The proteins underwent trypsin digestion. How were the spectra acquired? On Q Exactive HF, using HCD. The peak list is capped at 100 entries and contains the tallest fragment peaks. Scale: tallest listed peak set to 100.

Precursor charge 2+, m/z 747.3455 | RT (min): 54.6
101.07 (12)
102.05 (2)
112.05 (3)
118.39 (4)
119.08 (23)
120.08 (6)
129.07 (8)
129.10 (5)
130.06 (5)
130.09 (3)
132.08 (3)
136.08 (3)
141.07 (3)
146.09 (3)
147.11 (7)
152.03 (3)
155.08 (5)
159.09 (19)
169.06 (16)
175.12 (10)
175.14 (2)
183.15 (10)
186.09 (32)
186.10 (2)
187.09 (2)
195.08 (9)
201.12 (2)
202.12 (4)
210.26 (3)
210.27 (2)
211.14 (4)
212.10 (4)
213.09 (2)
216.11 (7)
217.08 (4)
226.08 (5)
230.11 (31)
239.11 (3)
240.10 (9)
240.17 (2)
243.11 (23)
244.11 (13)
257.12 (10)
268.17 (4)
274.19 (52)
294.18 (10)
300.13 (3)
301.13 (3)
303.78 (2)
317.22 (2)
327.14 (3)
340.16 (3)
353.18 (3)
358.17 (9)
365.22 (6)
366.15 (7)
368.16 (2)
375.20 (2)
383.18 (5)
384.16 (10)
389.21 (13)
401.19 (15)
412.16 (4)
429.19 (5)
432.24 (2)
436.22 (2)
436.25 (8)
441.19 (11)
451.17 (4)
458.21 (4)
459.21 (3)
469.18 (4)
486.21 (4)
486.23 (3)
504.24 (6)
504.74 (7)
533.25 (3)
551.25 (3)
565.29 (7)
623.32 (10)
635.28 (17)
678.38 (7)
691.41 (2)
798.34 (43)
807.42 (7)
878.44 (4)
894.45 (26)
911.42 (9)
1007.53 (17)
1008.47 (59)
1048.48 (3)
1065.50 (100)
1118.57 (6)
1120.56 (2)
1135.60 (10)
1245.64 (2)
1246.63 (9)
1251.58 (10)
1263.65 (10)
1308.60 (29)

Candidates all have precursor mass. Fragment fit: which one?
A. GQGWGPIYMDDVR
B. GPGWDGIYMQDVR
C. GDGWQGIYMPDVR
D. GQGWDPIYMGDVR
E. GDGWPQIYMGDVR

Option A, GQGWGPIYMDDVR. Matched b and y ions stand at 17 for A, 5 for B, 3 for C, 10 for D and 3 for E.

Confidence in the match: 99%
Interpreted peaks: 1065.50 y9, 1008.47 y8, 274.19 y2, 798.34 y6, 186.09 b2, 1308.60 y11, 243.11 b3, 159.09 imm. W, 635.28 y5, 169.06 b2-NH3, 401.19 a4, 389.21 y3, 244.11 internal-GW, 101.07 imm. Q, 183.15 internal-PI-CO, 175.12 y1, 1251.58 y10, 911.42 y7, 504.74 y8++, 216.11 internal-GW-CO, 504.24 y4, 155.08 internal-GP, 429.19 b4, 226.08 b3-NH3, 412.16 b4-NH3, 486.21 b5, 211.14 internal-PI, 458.21 a5, 268.17 internal-GPI, 469.18 b5-NH3, 301.13 internal-GWG, 136.08 imm. Y, 533.25 y9++